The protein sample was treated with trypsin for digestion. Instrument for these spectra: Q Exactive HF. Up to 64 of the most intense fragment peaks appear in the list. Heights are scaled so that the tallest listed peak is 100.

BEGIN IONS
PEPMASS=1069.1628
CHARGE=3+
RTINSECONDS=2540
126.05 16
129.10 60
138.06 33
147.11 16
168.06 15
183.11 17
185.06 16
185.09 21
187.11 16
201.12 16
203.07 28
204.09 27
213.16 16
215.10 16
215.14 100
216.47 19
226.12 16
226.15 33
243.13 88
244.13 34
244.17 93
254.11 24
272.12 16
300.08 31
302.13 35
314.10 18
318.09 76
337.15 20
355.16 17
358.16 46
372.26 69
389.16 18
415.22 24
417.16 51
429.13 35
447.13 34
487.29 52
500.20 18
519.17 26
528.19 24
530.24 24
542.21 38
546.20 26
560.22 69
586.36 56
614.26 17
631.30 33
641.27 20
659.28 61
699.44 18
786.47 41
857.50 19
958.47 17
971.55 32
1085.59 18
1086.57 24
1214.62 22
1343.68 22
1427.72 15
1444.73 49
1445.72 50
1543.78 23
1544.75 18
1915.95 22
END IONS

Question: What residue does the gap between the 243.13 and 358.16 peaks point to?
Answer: Peak-to-peak difference 115.03; matches aspartate (D), residue mass 115.03.

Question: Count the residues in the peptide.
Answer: It has 30 residues.

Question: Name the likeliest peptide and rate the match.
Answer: LEDSDVIDDSNSPSSTVTEENNASIVDKPK, 99%

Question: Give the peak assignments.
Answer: 147.11 y1; 244.17 y2; 372.26 y3; 487.29 y4; 586.36 y5; 699.44 y6; 786.47 y7; 857.50 y8; 971.55 y9; 1085.59 y10; 1214.62 y11; 1343.68 y12; 1444.73 y13; 1543.78 y14; 1915.95 y18; 958.47 y18^2+; 243.13 b2; 358.16 b3; 560.22 b5; 659.28 b6; 129.10 y1-H2O; 226.15 y2-H2O; 1427.72 y13-NH3; 542.21 b5-H2O; 641.27 b6-H2O; 215.14 a2; 183.11 internal TV-H2O; 185.06 internal DS-H2O; 185.09 internal SP; 187.11 internal DV-CO; 201.12 internal TV; 203.07 internal DS; 213.16 internal VI; 215.10 internal DV; 254.11 internal SPS-H2O; 272.12 internal SPS; 300.08 internal DSD-H2O; 302.13 internal SDV; 318.09 internal DSD; 415.22 internal SDVI; 417.16 internal DSDV; 447.13 internal EDSD; 1445.72 y13 iso1